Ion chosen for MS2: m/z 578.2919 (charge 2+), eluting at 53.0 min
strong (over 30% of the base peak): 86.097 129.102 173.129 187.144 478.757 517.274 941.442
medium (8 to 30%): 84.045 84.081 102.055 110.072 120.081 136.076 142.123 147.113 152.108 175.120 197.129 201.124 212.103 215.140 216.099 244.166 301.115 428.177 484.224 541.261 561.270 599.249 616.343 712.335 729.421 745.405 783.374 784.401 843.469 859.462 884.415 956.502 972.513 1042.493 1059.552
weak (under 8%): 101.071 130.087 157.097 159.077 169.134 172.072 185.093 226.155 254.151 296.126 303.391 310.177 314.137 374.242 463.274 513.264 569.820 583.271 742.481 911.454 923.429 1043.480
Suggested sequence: LTGTAIDC[+71.0371]YK
Confidence in the match: 90%
Modified residues: propionamide on C8
Molecular formula: C50H82N12O17S
Monoisotopic mass: 1154.5642 Da
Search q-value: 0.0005
Organism: Homo sapiens
Observed mass: 1154.569 Da
Fragment assignments: {"immonium K-NH3": 84.081, "immonium L/I": 86.097, "y1-H2O": 129.102, "y1-NH3": 130.087, "immonium Y": 136.076, "y1": 147.113, "internal TG": 159.077, "a2": 187.144, "b2-H2O": 197.129, "b2": 215.140, "a3": 244.166, "b3-H2O": 254.151, "y2": 310.177, "y3": 484.224, "y4": 599.249, "y5": 712.335, "y6": 783.374, "y7": 884.415, "y8-H2O": 923.429, "y8": 941.442, "y9": 1042.493}

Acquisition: Organism(s): Homo sapiens. Sample conditions: material: cells; extract: anti-Flag immunoprecipitation. The peptides result from digestion with trypsin. Peptides were fragmented with HCD and the spectra were recorded on Q Exactive HF.